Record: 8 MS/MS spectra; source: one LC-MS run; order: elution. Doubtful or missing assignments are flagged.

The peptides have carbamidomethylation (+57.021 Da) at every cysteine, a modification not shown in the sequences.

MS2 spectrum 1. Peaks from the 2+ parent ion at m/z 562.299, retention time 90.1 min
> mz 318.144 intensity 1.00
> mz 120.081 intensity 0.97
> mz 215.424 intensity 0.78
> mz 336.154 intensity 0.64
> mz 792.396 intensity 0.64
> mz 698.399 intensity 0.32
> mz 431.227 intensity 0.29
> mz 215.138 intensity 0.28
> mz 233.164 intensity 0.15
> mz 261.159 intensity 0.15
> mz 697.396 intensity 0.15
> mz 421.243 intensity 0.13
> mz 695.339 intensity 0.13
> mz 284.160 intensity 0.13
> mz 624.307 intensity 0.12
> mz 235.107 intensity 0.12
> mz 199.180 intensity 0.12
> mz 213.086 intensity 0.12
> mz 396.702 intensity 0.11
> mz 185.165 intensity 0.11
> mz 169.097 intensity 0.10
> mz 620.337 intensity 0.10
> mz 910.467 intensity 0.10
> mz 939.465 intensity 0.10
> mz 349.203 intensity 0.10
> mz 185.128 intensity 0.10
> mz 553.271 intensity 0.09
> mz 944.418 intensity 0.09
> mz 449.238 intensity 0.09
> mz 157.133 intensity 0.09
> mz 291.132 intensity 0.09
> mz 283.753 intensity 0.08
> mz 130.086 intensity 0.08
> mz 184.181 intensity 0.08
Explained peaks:
ion	m/z
imm(F)	120.081
a_2	157.133
b_2	185.128
y_8^2+	396.702
y_5	553.271
y_6	624.307
y_7	695.339
y_8	792.396
y_9	939.465
Top hit: ALFPAAGYGTR
Reliability: probable, 90%
Alternatives: none
Calculated monoisotopic mass: 1122.5822 Da; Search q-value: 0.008

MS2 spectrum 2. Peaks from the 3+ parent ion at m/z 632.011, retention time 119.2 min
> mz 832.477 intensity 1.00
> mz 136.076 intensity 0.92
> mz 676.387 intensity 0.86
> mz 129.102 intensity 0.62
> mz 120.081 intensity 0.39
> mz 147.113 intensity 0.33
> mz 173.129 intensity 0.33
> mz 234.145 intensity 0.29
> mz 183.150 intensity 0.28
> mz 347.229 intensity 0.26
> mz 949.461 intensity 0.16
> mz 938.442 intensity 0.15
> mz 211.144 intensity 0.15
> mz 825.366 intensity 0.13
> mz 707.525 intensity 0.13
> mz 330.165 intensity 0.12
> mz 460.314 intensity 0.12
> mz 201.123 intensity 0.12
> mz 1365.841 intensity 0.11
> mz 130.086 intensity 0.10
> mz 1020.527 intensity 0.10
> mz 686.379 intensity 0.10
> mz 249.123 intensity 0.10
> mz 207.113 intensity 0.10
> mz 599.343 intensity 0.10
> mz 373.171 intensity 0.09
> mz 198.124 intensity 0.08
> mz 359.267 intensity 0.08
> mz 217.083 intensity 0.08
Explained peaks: none made
Top hit: unassigned

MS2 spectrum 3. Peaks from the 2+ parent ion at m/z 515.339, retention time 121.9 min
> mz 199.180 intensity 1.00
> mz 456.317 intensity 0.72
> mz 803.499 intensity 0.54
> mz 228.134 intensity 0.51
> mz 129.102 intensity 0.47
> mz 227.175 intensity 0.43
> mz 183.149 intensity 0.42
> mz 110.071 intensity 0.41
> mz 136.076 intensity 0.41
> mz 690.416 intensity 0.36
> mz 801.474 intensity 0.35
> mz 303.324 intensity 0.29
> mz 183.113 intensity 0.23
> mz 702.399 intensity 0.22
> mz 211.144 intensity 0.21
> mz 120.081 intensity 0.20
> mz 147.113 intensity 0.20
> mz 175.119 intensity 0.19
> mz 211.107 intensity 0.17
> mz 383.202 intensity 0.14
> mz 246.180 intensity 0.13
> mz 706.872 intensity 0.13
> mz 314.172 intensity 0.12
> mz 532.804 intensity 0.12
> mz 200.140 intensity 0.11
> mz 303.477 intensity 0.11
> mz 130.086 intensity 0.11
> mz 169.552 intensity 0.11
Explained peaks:
ion	m/z
y_1-H2O	129.102
y_1-NH3	130.086
imm(Y)	136.076
y_1	147.113
PI-CO internal	183.149
a_2	199.180
PI internal	211.144
b_2	227.175
y_2	246.180
y_4	456.317
y_6	690.416
y_7	803.499
Top hit: IIIYAPIVK
Reliability: probable, 90%
Alternatives: none
Calculated monoisotopic mass: 1028.6634 Da; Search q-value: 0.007

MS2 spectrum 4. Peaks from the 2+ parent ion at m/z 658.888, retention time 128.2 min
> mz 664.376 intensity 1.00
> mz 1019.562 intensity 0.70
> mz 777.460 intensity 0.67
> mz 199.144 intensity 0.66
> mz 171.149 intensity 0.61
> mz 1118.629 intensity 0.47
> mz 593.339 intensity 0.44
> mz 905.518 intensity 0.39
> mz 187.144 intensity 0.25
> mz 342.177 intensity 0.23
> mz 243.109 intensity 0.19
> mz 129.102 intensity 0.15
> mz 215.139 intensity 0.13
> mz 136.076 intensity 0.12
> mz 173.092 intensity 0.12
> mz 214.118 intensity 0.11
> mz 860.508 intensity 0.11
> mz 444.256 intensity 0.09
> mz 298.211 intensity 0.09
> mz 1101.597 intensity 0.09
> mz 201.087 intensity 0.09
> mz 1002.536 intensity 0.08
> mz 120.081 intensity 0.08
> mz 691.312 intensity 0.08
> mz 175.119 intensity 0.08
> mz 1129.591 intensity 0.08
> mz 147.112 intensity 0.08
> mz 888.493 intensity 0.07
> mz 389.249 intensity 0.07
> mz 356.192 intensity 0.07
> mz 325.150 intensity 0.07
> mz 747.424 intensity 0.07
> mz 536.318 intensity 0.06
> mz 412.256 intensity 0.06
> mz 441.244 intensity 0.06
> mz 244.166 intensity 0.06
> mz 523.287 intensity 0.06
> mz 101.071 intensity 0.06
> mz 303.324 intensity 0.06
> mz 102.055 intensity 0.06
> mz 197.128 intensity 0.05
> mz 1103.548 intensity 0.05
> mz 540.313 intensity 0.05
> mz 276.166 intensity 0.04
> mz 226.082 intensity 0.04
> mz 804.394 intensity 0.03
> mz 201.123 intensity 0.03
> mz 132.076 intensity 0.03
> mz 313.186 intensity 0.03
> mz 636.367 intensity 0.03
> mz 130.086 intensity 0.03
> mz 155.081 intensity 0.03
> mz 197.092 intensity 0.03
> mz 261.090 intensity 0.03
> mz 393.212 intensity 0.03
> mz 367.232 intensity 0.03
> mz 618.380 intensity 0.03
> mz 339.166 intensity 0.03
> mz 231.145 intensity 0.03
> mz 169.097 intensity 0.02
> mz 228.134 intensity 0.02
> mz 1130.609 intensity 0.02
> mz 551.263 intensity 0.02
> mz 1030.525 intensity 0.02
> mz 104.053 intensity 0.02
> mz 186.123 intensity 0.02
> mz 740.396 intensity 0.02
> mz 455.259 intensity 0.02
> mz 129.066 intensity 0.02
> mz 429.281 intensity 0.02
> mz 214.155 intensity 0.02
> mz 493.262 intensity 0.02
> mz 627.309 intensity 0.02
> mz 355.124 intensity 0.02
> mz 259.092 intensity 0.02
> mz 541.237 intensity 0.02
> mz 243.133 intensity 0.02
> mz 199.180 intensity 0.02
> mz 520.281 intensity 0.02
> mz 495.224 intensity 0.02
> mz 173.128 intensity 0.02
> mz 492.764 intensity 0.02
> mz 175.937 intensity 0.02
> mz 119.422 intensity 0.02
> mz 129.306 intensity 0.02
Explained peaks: none made
Top hit: no peptide assigned

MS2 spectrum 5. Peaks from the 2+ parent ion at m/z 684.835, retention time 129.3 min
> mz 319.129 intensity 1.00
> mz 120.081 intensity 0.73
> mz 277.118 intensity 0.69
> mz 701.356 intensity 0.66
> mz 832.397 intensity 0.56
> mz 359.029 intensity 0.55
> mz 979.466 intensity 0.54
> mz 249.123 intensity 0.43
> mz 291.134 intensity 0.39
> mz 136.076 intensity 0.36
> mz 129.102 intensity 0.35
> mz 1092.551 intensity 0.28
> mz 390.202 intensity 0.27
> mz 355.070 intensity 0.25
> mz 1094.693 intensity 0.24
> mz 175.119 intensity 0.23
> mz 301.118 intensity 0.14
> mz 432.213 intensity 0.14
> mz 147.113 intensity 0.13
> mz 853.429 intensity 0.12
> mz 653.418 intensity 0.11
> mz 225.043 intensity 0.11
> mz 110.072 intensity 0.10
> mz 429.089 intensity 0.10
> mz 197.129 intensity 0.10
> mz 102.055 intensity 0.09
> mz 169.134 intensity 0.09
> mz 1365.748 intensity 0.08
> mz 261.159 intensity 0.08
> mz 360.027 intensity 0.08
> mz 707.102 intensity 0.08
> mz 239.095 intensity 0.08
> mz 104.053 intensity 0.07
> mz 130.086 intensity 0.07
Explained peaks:
ion	m/z
imm(E)	102.055
imm(M)	104.053
imm(F)	120.081
y_1	175.119
a_2	249.123
LF internal	261.159
b_2	277.118
b_3	390.202
y_7	701.356
y_8	832.397
y_9	979.466
y_10	1092.551
Top hit: FELFMGSEVGPR
Reliability: probable, 90%
Alternatives: none
Calculated monoisotopic mass: 1367.6544 Da; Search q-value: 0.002

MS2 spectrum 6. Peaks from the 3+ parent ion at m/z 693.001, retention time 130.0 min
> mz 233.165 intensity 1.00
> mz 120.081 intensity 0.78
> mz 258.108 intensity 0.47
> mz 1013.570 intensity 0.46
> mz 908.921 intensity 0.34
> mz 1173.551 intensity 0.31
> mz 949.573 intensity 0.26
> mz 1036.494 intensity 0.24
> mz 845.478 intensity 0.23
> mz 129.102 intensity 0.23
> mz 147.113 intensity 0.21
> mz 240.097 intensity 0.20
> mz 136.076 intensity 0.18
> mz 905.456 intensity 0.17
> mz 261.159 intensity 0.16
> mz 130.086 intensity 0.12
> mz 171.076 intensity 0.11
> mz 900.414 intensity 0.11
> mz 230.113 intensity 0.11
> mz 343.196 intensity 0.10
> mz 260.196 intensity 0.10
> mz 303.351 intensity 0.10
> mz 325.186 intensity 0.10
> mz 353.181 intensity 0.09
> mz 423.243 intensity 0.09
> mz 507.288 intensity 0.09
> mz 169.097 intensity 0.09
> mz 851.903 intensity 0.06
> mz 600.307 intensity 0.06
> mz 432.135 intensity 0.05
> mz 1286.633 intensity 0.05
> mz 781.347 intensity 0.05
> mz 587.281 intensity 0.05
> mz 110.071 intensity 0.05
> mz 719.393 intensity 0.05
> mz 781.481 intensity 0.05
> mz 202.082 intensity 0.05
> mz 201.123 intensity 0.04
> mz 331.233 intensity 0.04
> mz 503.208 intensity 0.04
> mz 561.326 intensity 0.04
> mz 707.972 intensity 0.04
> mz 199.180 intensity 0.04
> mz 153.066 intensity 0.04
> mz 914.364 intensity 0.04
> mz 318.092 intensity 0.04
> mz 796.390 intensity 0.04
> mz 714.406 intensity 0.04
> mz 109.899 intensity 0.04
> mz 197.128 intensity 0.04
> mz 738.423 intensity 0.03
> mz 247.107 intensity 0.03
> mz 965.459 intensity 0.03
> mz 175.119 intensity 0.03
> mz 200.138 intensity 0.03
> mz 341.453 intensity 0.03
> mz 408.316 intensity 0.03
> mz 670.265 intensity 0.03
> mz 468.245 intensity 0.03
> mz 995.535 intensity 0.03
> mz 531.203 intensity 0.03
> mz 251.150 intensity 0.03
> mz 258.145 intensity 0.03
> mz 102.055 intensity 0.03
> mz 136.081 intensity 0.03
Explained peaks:
ion	m/z
imm(E)	102.055
imm(H)	110.071
imm(F)	120.081
y_1-H2O	129.102
y_1-NH3	130.086
y_1	147.113
NS internal	202.082
a_2	233.165
y_2	260.196
b_2	261.159
SDD internal	318.092
y_3	331.233
NSDD internal	432.135
y_5	561.326
y_11^2+	587.281
y_7	719.393
y_16^2+	851.903
y_17^2+	908.921
y_18^2+	965.459
y_11	1173.551
y_12	1286.633
Top hit: FINSDDVIGMHESATEALK
Reliability: secure, 99%
Alternatives: none
Calculated monoisotopic mass: 2075.9834 Da; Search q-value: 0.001

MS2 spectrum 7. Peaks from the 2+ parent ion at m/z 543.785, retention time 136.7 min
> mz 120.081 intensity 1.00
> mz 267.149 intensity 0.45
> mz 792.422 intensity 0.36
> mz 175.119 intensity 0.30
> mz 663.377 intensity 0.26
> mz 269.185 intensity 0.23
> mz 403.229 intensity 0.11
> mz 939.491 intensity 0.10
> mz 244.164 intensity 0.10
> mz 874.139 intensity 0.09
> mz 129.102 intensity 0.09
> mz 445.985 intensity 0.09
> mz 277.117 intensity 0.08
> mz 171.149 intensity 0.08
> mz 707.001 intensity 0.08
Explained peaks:
ion	m/z
imm(F)	120.081
y_1	175.119
a_2	267.149
FE internal	277.117
y_3	403.229
y_5	663.377
y_6	792.422
y_7	939.491
Top hit: FFEFILDR
Reliability: probable, 95%
Alternatives: none
Calculated monoisotopic mass: 1085.5546 Da; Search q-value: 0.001

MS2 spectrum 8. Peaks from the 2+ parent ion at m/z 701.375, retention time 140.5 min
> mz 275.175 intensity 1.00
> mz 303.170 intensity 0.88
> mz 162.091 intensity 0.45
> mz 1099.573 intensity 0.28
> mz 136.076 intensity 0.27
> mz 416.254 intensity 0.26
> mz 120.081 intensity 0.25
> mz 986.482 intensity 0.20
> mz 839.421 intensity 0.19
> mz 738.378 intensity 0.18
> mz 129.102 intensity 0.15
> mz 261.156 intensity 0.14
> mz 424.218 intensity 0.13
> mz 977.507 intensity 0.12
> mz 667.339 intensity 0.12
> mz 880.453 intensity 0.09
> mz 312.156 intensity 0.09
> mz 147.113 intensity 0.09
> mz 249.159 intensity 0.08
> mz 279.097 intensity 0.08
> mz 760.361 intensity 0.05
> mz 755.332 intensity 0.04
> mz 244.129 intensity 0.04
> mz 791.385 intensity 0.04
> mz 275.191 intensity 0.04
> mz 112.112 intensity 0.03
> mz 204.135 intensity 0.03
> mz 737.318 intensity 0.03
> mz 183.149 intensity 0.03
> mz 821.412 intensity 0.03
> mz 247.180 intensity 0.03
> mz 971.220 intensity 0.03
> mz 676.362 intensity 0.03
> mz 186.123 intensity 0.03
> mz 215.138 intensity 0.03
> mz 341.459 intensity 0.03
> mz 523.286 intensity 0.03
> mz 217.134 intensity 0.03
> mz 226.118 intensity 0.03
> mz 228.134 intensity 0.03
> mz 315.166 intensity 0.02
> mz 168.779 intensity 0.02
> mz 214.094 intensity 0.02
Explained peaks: none made
Top hit: unassigned

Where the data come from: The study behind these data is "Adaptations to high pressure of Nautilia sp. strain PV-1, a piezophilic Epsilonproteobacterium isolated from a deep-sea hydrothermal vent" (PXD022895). The sample was prepared from Nautilia sp. PV-1. Experimental condition: strain: PV-1; material: cells; genome: NZ_CP026530. Proteolysis was carried out with trypsin. Instrument = Q Exactive HF.